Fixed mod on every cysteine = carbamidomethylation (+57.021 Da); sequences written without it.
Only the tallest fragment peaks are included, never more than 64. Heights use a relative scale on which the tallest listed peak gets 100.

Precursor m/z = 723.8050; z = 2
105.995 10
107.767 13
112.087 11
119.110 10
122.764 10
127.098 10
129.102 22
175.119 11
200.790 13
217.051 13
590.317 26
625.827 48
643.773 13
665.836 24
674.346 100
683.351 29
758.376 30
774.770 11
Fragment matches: none
Likeliest peptide: no reliable match
Precursor neutral mass: 1445.595 Da

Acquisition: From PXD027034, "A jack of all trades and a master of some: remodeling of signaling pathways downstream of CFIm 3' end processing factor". The sample was taken from Homo sapiens. Conditions of this sample: material: cultured cells (cell line). Instrument = Q Exactive HF.